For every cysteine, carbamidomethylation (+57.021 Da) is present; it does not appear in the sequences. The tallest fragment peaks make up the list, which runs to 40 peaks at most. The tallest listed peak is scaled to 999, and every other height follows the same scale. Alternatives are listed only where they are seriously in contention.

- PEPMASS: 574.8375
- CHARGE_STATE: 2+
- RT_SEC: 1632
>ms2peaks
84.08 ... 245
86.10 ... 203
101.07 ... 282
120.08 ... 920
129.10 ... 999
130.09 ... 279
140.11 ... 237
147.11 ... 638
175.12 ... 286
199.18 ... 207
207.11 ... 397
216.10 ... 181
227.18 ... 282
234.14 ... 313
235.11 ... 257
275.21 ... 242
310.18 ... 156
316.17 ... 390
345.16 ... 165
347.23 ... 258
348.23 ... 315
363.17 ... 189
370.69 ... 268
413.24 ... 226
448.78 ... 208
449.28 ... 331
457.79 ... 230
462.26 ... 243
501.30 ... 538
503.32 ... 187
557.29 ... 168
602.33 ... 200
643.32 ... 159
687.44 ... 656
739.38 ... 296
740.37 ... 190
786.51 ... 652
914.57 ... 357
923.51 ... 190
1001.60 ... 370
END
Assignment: FSQVK(prop)EVKK, strong
Chemical formula: C53H89N13O15; Calculated mass: 1147.6601 Da; Intensity explained: 66%; Cleavages seen: 7 of 8; Protein match: Glutathione reductase, mitochondrial (GSR, P00390); Location: 292-300; Species: Homo sapiens; Measured neutral mass: 1147.660 Da; Stretches of unproven order: E6-V7
Peak assignments:
84.08,imm K-NH3
101.07,imm Q
120.08,imm F
129.10,y1-H2O
130.09,y1-NH3
147.11,y1
207.11,a2
216.10,int(SQ)
235.11,b2
275.21,y2
345.16,b3-H2O
363.17,b3
413.24,int(VK(prop)E)
448.78,y7-H2O 2+
449.28,y7-NH3 2+
457.79,y7 2+
501.30,y8 2+
503.32,y4
687.44,y5
786.51,y6
914.57,y7
1001.60,y8

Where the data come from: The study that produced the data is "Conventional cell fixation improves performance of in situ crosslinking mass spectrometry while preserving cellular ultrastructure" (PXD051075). Species in the dataset: Escherichia coli and Homo sapiens. Experimental condition: strain: A549; material: cells; treatment: no fixation; dose: 1 mM labeling reagent; time: 30 min labeling; medium: Ham's F-12K with 10% FBS. Peptides were generated by digestion with trypsin. Run on Orbitrap Eclipse, fragmented with HCD.